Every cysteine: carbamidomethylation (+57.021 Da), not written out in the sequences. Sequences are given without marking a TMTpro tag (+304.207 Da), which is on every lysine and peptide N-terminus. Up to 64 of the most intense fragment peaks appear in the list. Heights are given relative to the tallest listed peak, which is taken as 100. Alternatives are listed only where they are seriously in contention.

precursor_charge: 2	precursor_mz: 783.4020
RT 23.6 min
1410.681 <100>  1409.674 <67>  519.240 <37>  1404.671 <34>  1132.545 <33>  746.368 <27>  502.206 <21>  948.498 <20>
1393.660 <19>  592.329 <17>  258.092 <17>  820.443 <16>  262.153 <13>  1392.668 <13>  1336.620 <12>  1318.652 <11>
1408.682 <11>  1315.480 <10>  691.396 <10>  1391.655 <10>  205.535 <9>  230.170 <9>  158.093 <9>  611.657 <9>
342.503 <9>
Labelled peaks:
y2 262.153
y4 519.240
y6 746.368
y10 1132.545
b3 592.329
b4 691.396
b5 820.443
b6 948.498
y1-NH3 158.093
y4-NH3 502.206
Likeliest peptide: EGTVEQVPCSR
ID confidence: 99%
Molecular formula: C58[13C]7H109N17[15N]2O23S | Calculated monoisotopic mass: 1564.7840 Da | Error: +3.5 ppm | Matched intensity: 37% | Backbone bonds with an ion: 7 of 10 | Protein match: Rab proteins geranylgeranyltransferase component A 1 (Chm, Q9QXG2) | Position in protein: 280-290 | Residues the ladder does not order: G2-T3, P8-C9, S10-R11

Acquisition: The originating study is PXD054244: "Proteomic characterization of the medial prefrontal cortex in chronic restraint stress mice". organism=Mus musculus. Recorded for this sample: material: medial prefrontal cortex. The proteins were cleaved with trypsin. Spectrometer: Orbitrap Fusion Lumos.